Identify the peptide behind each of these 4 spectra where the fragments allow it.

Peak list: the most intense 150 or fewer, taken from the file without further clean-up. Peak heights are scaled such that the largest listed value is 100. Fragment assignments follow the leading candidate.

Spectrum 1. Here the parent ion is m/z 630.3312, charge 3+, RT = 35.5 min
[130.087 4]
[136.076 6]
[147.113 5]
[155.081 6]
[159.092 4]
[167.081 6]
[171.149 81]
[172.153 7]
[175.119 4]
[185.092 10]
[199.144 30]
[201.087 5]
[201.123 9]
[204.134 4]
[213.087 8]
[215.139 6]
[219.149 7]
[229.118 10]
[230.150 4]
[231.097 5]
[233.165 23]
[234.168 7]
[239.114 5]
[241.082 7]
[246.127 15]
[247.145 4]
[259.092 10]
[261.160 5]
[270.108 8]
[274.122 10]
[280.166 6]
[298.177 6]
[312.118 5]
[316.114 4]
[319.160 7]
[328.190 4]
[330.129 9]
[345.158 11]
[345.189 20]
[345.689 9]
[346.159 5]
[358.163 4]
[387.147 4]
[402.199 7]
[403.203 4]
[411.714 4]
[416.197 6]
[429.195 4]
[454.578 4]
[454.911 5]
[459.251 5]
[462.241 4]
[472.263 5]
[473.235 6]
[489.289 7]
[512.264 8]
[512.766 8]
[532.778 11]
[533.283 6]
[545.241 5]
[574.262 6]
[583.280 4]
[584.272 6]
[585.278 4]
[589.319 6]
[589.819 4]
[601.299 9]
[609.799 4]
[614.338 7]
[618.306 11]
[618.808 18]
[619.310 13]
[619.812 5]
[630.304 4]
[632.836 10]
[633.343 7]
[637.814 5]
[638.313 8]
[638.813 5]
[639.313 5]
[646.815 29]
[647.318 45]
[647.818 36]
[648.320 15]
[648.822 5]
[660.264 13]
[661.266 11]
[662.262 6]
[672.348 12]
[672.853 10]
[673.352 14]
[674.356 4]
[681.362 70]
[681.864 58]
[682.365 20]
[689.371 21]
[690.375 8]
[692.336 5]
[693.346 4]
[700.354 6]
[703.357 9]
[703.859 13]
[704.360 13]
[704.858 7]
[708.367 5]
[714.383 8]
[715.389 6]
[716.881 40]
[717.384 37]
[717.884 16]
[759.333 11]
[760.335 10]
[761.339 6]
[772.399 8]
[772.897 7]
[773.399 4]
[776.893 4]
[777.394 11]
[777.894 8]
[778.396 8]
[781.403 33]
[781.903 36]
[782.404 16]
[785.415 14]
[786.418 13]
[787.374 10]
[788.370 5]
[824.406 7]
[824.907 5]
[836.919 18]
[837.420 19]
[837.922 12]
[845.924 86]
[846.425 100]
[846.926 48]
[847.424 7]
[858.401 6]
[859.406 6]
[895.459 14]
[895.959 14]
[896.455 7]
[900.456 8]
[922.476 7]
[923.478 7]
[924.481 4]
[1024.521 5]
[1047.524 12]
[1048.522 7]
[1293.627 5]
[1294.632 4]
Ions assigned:
| m/z | ion |
|---|---|
| 175.119 | y1 |
| 689.371 | y5 |
| 345.189 | y5^2 |
| 532.778 | y8^2 |
| 589.319 | y9^2 |
| 632.836 | y10^2 |
| 681.362 | y11^2 |
| 716.881 | y12^2 |
| 781.403 | y13^2 |
| 845.924 | y14^2 |
| 895.459 | y15^2 |
| 199.144 | b2 |
| 328.190 | b3 |
| 672.348 | y5-NH3 |
| 787.374 | y6-NH3 |
| 900.456 | y7-NH3 |
| 1047.524 | y8-NH3 |
| 708.367 | y12-NH3^2 |
| 772.399 | y13-H2O^2 |
| 836.919 | y14-H2O^2 |
| 171.149 | a2 |
| 167.081 | internal PS-H2O |
| 185.092 | internal PS |
| 201.087 | internal EA |
| 201.123 | internal SI |
| 229.118 | internal VE |
| 231.097 | internal EE-CO |
| 233.165 | internal IF-CO |
| 241.082 | internal EE-H2O |
| 259.092 | internal EE |
| 261.160 | internal IF |
| 280.166 | internal PSI-H2O |
| 298.177 | internal PSI |
| 312.118 | internal EEA-H2O |
| 330.129 | internal EEA |
| 358.163 | internal VEE |
| 673.352 | internal PSIFLD |
| 172.153 | a2 M+1 |
| 234.168 | internal IF-CO M+1 |
| 345.689 | y5^2 M+1 |
| 533.283 | y8^2 M+1 |
| 589.819 | y9^2 M+1 |
| 633.343 | y10^2 M+1 |
| 674.356 | internal PSIFLD M+1 |
| 681.864 | y11^2 M+1 |
| 682.365 | y11^2 M+2 |
| 690.375 | y5 M+1 |
| 717.384 | y12^2 M+1 |
| 717.884 | y12^2 M+2 |
| 772.897 | y13-H2O^2 M+1 |
| 773.399 | y13-H2O^2 M+2 |
| 781.903 | y13^2 M+1 |
| 782.404 | y13^2 M+2 |
| 837.420 | y14-H2O^2 M+1 |
| 837.922 | y14-H2O^2 M+2 |
| 846.425 | y14^2 M+1 |
| 846.926 | y14^2 M+2 |
| 847.424 | y14^2 M+3 |
| 895.959 | y15^2 M+1 |
| 896.455 | y15^2 M+2 |
| 1048.522 | y8-NH3 M+1 |
Top hit: VVEEAPSIFLDAE[Carbamidomethyl]TRR, 0.30

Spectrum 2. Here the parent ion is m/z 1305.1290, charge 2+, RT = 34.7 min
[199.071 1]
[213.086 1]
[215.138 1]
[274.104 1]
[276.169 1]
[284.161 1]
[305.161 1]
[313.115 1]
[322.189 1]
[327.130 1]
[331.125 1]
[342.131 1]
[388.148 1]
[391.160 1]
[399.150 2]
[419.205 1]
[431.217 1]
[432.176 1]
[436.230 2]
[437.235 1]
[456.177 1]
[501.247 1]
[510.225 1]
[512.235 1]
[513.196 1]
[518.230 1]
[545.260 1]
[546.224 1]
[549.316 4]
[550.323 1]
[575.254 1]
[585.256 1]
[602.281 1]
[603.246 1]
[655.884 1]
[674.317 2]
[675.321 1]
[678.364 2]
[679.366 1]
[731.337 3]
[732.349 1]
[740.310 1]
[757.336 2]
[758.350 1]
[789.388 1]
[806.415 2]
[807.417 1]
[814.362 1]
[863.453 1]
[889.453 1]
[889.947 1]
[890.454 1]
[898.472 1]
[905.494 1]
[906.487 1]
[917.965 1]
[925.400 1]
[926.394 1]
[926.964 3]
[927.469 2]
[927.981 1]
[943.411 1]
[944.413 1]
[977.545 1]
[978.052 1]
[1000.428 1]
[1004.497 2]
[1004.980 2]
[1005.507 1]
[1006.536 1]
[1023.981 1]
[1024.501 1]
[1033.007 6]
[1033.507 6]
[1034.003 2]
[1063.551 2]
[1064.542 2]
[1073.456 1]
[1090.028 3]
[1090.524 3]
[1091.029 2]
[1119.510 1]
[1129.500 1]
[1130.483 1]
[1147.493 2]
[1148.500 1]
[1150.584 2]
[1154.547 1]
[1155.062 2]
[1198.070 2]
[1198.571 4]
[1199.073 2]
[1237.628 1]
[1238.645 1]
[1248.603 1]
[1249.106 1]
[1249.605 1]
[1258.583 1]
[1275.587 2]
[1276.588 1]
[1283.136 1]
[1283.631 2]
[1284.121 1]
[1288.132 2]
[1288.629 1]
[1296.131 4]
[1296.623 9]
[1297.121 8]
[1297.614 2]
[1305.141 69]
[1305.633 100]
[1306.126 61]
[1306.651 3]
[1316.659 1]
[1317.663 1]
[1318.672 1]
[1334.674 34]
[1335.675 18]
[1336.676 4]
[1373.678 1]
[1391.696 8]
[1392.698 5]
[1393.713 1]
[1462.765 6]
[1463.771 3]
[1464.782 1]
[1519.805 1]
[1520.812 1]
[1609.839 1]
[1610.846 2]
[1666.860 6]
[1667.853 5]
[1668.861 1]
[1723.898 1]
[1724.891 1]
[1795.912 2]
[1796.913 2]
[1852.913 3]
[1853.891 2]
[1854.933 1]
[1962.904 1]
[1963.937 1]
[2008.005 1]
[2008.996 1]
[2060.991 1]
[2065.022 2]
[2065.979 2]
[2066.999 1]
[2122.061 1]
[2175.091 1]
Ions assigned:
| m/z | ion |
|---|---|
| 322.189 | y2 |
| 436.230 | y3 |
| 549.316 | y4 |
| 678.364 | y5 |
| 806.415 | y6 |
| 905.494 | y7 |
| 1006.536 | y8 |
| 1063.551 | y9 |
| 1150.584 | y10 |
| 1237.628 | y11 |
| 1334.674 | y12 |
| 1462.765 | y13 |
| 1609.839 | y14 |
| 1666.860 | y15 |
| 1852.913 | y16 |
| 926.964 | y16^2 |
| 2065.022 | y18 |
| 1033.007 | y18^2 |
| 1090.028 | y19^2 |
| 1154.547 | y20^2 |
| 1198.070 | y21^2 |
| 1248.603 | y22^2 |
| 215.138 | b2 |
| 431.217 | b4 |
| 545.260 | b5 |
| 757.336 | b7 |
| 943.411 | b8 |
| 1000.428 | b9 |
| 1147.493 | b10 |
| 1275.587 | b11 |
| 305.161 | y2-NH3 |
| 419.205 | y3-NH3 |
| 789.388 | y6-NH3 |
| 1316.659 | y12-H2O |
| 917.965 | y16-H2O^2 |
| 1024.501 | y18-NH3^2 |
| 284.161 | b3-H2O |
| 740.310 | b7-NH3 |
| 925.400 | b8-H2O |
| 1129.500 | b10-H2O |
| 1130.483 | b10-NH3 |
| 1258.583 | b11-NH3 |
| 1296.131 | parent-H2O^2 |
| 1296.623 | parent-NH3^2 |
| 1305.141 | parent^2 |
| 213.086 | internal PD |
| 276.169 | internal FK |
| 313.115 | internal SEN-H2O |
| 327.130 | internal NPD |
| 331.125 | internal SEN |
| 391.160 | internal E[Carbamidomethyl]GF |
| 399.150 | internal PDE[Carbamidomethyl] |
| 432.176 | internal TSEN |
| 456.177 | internal ENPD |
| 513.196 | internal NPDE[Carbamidomethyl] |
| 603.246 | internal PDE[Carbamidomethyl]GF |
| 731.337 | internal PDE[Carbamidomethyl]GFK |
| 437.235 | y3 M+1 |
| 550.323 | y4 M+1 |
| 679.366 | y5 M+1 |
| 807.417 | y6 M+1 |
| 927.469 | y16^2 M+1 |
| 944.413 | b8 M+1 |
| 1033.507 | y18^2 M+1 |
| 1034.003 | y18^2 M+2 |
| 1090.524 | y19^2 M+1 |
| 1091.029 | y19^2 M+2 |
| 1148.500 | b10 M+1 |
| 1198.571 | y21^2 M+1 |
| 1199.073 | y21^2 M+2 |
| 1249.106 | y22^2 M+1 |
| 1249.605 | y22^2 M+2 |
| 1276.588 | b11 M+1 |
| 1297.121 | parent-NH3^2 M+1 |
| 1297.614 | parent-NH3^2 M+2 |
| 1305.633 | parent^2 M+1 |
| 1306.126 | parent^2 M+2 |
| 1317.663 | y12-H2O M+1 |
| 1318.672 | y12-H2O M+2 |
| 1335.675 | y12 M+1 |
| 1336.676 | y12 M+2 |
| 1463.771 | y13 M+1 |
| 1464.782 | y13 M+2 |
| 1610.846 | y14 M+1 |
| 1667.853 | y15 M+1 |
| 1668.861 | y15 M+2 |
Top hit: ITSENPDE[Carbamidomethyl]GFKPSSGTVQELNFR, 0.65 or ITSENPD[Carbamidomethyl]EGFKPSSGTVQELNFR, 0.05

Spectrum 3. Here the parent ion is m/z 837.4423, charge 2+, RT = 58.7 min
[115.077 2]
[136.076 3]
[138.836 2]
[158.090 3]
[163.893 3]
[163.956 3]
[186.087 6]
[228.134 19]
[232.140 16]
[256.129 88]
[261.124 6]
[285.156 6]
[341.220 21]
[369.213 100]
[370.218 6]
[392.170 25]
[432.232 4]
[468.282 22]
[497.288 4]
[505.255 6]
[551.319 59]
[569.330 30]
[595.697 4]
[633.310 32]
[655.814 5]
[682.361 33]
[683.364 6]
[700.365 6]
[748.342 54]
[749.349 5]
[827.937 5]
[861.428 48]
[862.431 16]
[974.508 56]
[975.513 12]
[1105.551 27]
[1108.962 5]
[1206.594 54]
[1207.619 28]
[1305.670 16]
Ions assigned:
| m/z | ion |
|---|---|
| 232.140 | y2 |
| 392.170 | y3 |
| 505.255 | y4 |
| 633.310 | y5 |
| 748.342 | y6 |
| 861.428 | y7 |
| 974.508 | y8 |
| 1105.551 | y9 |
| 1206.594 | y10 |
| 1305.670 | y11 |
| 256.129 | b2 |
| 369.213 | b3 |
| 468.282 | b4 |
| 569.330 | b5 |
| 700.365 | b6 |
| 158.090 | y1-NH3 |
| 551.319 | b5-H2O |
| 682.361 | b6-H2O |
| 228.134 | a2 |
| 341.220 | a3 |
| 370.218 | b3 M+1 |
| 683.364 | b6-H2O M+1 |
| 749.349 | y6 M+1 |
| 862.431 | y7 M+1 |
| 975.513 | y8 M+1 |
Top hit: [Formyl]-NLLVTMLIDQLC[Carbamidomethyl]GR, 0.90
Mods: formylation on the N-terminus and carbamidomethylation on C12; Calculated mass: 1672.8640 Da; Mass error: +3.6 ppm; Taxon: Homo sapiens

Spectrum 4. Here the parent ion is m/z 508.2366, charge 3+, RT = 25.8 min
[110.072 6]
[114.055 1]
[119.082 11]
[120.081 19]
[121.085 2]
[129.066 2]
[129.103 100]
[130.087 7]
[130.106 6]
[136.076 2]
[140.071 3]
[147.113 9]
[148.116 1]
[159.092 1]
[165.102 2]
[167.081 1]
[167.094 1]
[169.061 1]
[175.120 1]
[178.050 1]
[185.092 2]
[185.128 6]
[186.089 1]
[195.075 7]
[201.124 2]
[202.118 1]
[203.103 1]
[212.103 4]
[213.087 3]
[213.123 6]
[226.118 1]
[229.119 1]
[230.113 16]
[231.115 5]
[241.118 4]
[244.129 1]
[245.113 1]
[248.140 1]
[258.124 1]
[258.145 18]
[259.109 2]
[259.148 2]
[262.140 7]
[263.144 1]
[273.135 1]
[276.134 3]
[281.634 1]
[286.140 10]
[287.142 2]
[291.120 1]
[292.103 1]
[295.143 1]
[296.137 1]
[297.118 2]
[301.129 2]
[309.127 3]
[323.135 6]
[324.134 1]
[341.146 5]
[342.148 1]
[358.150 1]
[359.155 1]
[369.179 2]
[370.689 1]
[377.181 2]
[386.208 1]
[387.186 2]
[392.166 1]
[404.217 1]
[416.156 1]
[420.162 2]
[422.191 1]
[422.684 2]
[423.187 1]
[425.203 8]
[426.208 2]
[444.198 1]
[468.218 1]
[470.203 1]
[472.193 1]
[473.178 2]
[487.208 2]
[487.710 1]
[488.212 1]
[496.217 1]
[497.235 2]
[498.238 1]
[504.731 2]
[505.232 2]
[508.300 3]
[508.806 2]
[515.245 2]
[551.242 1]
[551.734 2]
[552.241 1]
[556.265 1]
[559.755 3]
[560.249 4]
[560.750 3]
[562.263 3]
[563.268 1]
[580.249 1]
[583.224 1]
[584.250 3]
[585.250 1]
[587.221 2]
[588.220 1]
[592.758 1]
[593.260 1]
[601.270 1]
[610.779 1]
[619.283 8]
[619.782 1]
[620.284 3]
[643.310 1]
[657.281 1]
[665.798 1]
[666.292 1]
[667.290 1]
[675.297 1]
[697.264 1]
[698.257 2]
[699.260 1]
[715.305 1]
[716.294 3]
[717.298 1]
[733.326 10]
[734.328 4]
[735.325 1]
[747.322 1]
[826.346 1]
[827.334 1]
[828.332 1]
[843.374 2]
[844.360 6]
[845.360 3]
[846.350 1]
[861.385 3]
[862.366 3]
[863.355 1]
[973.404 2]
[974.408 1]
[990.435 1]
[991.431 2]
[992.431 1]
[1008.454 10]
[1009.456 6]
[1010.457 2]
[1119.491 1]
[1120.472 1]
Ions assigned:
| m/z | ion |
|---|---|
| 147.113 | y1 |
| 262.140 | y2 |
| 425.203 | y3 |
| 562.263 | y4 |
| 281.634 | y4^2 |
| 619.283 | y5 |
| 733.326 | y6 |
| 861.385 | y7 |
| 1008.454 | y8 |
| 504.731 | y8^2 |
| 286.140 | b2 |
| 387.186 | b3 |
| 515.245 | b4 |
| 130.087 | y1-NH3 |
| 244.129 | y2-H2O |
| 245.113 | y2-NH3 |
| 601.270 | y5-H2O |
| 716.294 | y6-NH3 |
| 843.374 | y7-H2O |
| 844.360 | y7-NH3 |
| 422.191 | y7-H2O^2 |
| 422.684 | y7-NH3^2 |
| 990.435 | y8-H2O |
| 991.431 | y8-NH3 |
| 496.217 | y8-NH3^2 |
| 1119.491 | y9-NH3 |
| 559.755 | y9-H2O^2 |
| 560.249 | y9-NH3^2 |
| 675.297 | y11-NH3^2 |
| 369.179 | b3-H2O |
| 497.235 | b4-H2O |
| 129.103 | a1 |
| 258.145 | a2 |
| 202.118 | internal TQ-CO |
| 212.103 | internal TQ-H2O |
| 230.113 | internal TQ |
| 248.140 | internal QF-CO |
| 273.135 | internal HY-CO |
| 276.134 | internal QF |
| 301.129 | internal HY |
| 341.146 | internal ETQ-H2O |
| 358.150 | internal GHY |
| 359.155 | internal ETQ |
| 377.181 | internal TQF |
| 416.156 | internal HYD |
| 472.193 | internal NGHY |
| 473.178 | internal GHYD |
| 110.072 | immonium H |
| 120.081 | immonium F |
| 136.076 | immonium Y |
| 121.085 | immonium F M+1 |
| 130.106 | a1 M+1 |
| 148.116 | y1 M+1 |
| 231.115 | internal TQ M+1 |
| 259.148 | a2 M+1 |
| 263.144 | y2 M+1 |
| 287.142 | b2 M+1 |
| 342.148 | internal ETQ-H2O M+1 |
| 423.187 | y7-NH3^2 M+1 |
| 426.208 | y3 M+1 |
| 498.238 | b4-H2O M+1 |
| 505.232 | y8^2 M+1 |
| 560.750 | y9-NH3^2 M+1 |
| 563.268 | y4 M+1 |
| 620.284 | y5 M+1 |
| 717.298 | y6-NH3 M+1 |
| 734.328 | y6 M+1 |
| 735.325 | y6 M+2 |
| 845.360 | y7-NH3 M+1 |
| 992.431 | y8-NH3 M+1 |
| 1009.456 | y8 M+1 |
| 1010.457 | y8 M+2 |
Top hit: [Carbamidomethyl]-VETQFQNGHYDK, 0.65 or VE[Carbamidomethyl]TQFQNGHYDK, 0.05

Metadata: The sample was sourced from Homo sapiens. Sample details: strain: HepG2; material: cells; genotype: overexpression of Flag/SBP-tagged PHF2; extract: streptavidin affinity pull-down; treatment: bait: Flag/SBP-PHF2. The proteins had been digested by trypsin. The mass spectrometer used was Q Exactive, with HCD as the fragmentation method.